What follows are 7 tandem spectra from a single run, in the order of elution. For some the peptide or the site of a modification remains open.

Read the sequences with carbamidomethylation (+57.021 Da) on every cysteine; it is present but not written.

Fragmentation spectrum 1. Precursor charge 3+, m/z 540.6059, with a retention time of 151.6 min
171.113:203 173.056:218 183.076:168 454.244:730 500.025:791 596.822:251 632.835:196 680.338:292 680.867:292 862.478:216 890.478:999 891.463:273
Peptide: GDSPASSKPIS(fo)INYR - 35% or something else - 65%
Peak assignments: 890.478: y7 | 454.244: y12+++ | 680.867: y12++ | 680.338: y5 | 596.822: y10++ | 173.056: b2

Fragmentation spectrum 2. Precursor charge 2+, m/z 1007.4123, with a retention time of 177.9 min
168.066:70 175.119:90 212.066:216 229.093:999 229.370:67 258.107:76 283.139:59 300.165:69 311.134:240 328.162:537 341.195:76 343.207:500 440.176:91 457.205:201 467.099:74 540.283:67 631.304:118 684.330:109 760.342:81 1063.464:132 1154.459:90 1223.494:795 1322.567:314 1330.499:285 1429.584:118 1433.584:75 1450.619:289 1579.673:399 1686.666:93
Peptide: unassigned

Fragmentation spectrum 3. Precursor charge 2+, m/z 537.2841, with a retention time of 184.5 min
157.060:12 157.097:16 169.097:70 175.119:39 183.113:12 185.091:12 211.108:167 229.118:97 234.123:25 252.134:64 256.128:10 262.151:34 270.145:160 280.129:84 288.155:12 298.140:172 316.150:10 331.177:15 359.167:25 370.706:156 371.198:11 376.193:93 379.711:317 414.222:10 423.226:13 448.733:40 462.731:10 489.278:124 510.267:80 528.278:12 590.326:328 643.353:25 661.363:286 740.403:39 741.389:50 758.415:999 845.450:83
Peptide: (fo)-LSSPATLNSR - 80% or LS(fo)SPATLNSR - 5%
Peak assignments, taking the likeliest candidate: 758.415: y7 | 590.326: y5 | 379.711: y7++ | 661.363: y6 | 298.140: b3-H2O | 211.108: b2-H2O | 270.145: PAT internal | 370.706: y7-H2O++ | 489.278: y4 | 229.118: b2 | 376.193: y3 | 845.450: y8 | 169.097: PA internal | 252.134: PAT-H2O internal | 741.389: y7-NH3 | 175.119: y1 | 740.403: y7-H2O | 262.151: y2 | 643.353: y6-H2O | 359.167: y3-NH3 | 157.097: SP-CO internal | 423.226: y8++ | 185.091: SP internal | 528.278: p-H2O++ | 288.155: a3 | 371.198: y7-NH3++ | 316.150: b3 | 256.128: SPA internal | 414.222: y8-H2O++

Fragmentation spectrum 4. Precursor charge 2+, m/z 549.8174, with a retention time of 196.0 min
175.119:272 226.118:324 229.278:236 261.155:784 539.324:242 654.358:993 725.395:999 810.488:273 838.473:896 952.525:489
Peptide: (fo)-RQIIDAINK - 80% or something else - 20%
Peak assignments: 725.395: b6 | 654.358: b5 | 838.473: b7 | 261.155: y2 | 952.525: b8 | 810.488: a7 | 539.324: b4

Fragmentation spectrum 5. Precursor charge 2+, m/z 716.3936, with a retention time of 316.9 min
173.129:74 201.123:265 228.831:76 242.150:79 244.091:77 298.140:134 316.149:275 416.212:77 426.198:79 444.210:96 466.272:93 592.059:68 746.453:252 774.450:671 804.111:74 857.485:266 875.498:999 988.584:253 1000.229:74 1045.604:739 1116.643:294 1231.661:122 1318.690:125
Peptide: LSDAGITPLFLT(fo)R - 70% or LSDAGIT(fo)PLFLTR - 15% or something else - 15%
Peak assignments, taking the likeliest candidate: 875.498: y7 | 1045.604: y9 | 774.450: y6 | 1116.643: y10 | 316.149: b3 | 857.485: y7-H2O | 201.123: b2 | 988.584: y8 | 298.140: b3-H2O | 1318.690: y12 | 1231.661: y11 | 444.210: b5 | 242.150: AGI internal | 426.198: b5-H2O | 244.091: DAG internal | 416.212: a5 | 173.129: a2

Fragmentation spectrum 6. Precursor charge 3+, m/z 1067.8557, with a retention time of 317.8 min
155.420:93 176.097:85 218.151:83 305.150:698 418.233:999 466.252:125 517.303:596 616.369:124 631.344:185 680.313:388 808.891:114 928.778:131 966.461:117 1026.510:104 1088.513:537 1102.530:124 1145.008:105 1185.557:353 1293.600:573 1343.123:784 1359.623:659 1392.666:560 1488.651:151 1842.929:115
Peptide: (fo)-YLIVVTDGHPLEGYKEPCGGLEDAVNEAK - 40% or something else - 60%
Peak assignments: 418.233: b3 | 1343.123: y25++ | 305.150: b2 | 1359.623: y13 | 517.303: b4 | 1293.600: y24++ | 1392.666: y26++ | 1088.513: y20++ | 680.313: y13++ | 1185.557: y22++ | 631.344: y6 | 1488.651: y14 | 928.778: y26+++ | 616.369: b5 | 1102.530: y11 | 1842.929: b16 | 808.891: y15++ | 1026.510: b9 | 218.151: y2

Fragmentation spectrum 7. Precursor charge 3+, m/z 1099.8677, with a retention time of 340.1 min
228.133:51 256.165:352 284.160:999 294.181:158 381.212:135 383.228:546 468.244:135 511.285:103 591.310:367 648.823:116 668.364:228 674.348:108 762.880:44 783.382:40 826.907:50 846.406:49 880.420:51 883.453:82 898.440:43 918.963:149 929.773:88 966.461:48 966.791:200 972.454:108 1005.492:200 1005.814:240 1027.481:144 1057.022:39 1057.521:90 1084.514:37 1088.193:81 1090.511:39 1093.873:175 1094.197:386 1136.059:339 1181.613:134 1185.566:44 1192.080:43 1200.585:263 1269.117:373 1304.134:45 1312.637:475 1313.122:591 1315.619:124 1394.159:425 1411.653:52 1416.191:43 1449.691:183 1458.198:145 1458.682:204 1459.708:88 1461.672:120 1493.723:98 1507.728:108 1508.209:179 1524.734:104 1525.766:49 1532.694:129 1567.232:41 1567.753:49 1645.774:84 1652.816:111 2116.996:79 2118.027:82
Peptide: (fo)-VGVVQYSHEGTFEAIQLDDERIDSLSSFK - 75% or something else - 25%
Peak assignments: 284.160: b3 | 383.228: b4 | 1312.637: y23++ | 1394.159: y24++ | 1094.197: p-NH3+++ | 1269.117: y22++ | 591.310: y10++ | 256.165: a3 | 1136.059: y20++ | 1200.585: y21++ | 668.364: y6 | 1449.691: y25-NH3++ | 1093.873: p-H2O+++ | 294.181: y2 | 918.963: y16++ | 1458.198: y25++ | 1027.481: b9 | 468.244: y4 | 381.212: y3 | 1181.613: y10 | 1532.694: b14 | 1315.619: b23++ | 1461.672: b13 | 648.823: y11++ | 1652.816: y14 | 674.348: b6 | 1507.728: y26++ | 1524.734: y13 | 511.285: b5 | 1493.723: b27-H2O++ | 1057.521: y18++ M+1 | 1645.774: b15 | 883.453: y15++ | 2116.996: b19 | 1411.653: y12 | 880.420: b8-H2O | 228.133: VQ internal | 826.907: y14++ | 1567.753: b28-NH3++ | 1304.134: y23-NH3++ | 1185.566: b11 | 762.880: y13++ | 898.440: b8 | 1192.080: y21-NH3++ | 1567.232: b28-H2O++ | 783.382: y7 | 1057.022: y18++ | 1084.514: b10

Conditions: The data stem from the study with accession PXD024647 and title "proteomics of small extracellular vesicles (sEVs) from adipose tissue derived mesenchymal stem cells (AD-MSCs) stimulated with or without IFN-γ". Species sampled: Homo sapiens. Conditions of this sample: strain: adipose tissue-derived mesenchymal stem cells (passage 4); material: small extracellular vesicles from culture supernatant; treatment: interferon gamma pre-conditioning; medium: serum-free advanced DMEM with GlutaMAX; time: 48 h conditioning; extract: ultracentrifugation-enriched small extracellular vesicles, tryptic digest. Proteins were proteolysed with trypsin. Acquired on Q Exactive HF.